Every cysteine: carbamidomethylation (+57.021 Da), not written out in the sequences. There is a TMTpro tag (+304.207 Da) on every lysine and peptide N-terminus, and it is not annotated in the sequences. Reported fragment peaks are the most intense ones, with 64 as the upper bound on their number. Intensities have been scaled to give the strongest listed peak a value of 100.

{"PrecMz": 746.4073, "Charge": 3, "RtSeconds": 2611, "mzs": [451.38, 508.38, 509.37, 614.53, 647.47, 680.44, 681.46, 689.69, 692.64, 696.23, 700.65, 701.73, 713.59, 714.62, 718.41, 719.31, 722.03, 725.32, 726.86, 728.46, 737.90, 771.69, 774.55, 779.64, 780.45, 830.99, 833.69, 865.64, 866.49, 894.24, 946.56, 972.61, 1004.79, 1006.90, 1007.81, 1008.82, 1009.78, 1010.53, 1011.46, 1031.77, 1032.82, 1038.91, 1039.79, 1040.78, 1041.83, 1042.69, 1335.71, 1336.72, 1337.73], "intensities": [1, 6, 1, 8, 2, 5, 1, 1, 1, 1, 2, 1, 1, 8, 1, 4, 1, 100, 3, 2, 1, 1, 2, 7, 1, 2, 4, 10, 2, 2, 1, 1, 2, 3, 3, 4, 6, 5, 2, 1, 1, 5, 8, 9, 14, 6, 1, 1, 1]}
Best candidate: M[Oxidation]LMAAGDKDGDGK 0.60; alternatively MLM[Oxidation]AAGDKDGDGK 0.40
Same sequence; the site is what is uncertain.
Source protein: Parvalbumin alpha (PVALB, P20472)
Protein's organism: Homo sapiens
Neutral mass: 2236.200 Da
Fragment ions for the leading candidate: y(2) +GK at 508.38, y(4) +GD at 680.44, y(6)++ +KD at 614.53, b(9)++ at 779.64, b(11)++ +GD at 865.64, y(9)-H2O++ at 726.86, y(2) iso1 at 509.37, y(4) iso1 at 681.46

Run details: Origin (species): Homo sapiens. The sample: material: retina (macular punch inferior to fovea); mixed in multiplex: post-mortem interval 12 h and 18 h, 7 donors; fraction: high pH fraction 26% acetonitrile. The protease here was trypsin. Fragmentation by CID; spectra measured on Orbitrap Eclipse. Fragment tolerance: 0.5 m/z.